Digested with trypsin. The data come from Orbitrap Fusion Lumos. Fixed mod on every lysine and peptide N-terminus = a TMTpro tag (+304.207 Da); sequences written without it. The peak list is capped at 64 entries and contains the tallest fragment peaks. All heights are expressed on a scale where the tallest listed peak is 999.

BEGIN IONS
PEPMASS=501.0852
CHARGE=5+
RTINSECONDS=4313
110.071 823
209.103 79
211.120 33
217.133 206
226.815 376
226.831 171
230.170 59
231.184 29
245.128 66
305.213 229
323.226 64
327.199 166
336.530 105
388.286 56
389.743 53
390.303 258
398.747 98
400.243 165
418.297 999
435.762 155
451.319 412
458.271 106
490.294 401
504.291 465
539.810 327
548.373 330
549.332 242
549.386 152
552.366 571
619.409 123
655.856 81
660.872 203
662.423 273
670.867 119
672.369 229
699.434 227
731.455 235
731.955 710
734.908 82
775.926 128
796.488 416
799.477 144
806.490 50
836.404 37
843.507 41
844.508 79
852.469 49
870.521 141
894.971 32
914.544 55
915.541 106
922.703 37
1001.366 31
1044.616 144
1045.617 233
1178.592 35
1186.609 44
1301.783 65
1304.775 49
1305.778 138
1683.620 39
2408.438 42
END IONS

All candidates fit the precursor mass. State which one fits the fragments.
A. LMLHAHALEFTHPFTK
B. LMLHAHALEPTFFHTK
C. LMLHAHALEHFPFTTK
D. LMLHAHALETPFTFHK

The answer is A. Match counts for b and y ions: 17 for A, 14 for B, 15 for C and 13 for D.

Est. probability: 99%
Assigned peaks: 110.071 (immonium H), 209.103 (internal HA), 217.133 (internal PF-CO), 245.128 (internal PF), 305.213 (cleaved tag), 336.530 (b6³⁺), 389.743 (y4-H2O²⁺), 390.303 (a1), 398.747 (y4²⁺), 400.243 (b4²⁺), 418.297 (b1), 435.762 (b5²⁺), 451.319 (y1), 458.271 (y5-H2O²⁺), 504.291 (b6²⁺), 539.810 (b7²⁺), 549.332 (b2), 552.366 (y2), 655.856 (y8²⁺), 660.872 (b9²⁺), 662.423 (b3), 699.434 (y3), 775.926 (b11-H2O²⁺), 796.488 (y4), 799.477 (b4), 870.521 (b5), 915.541 (y5-H2O)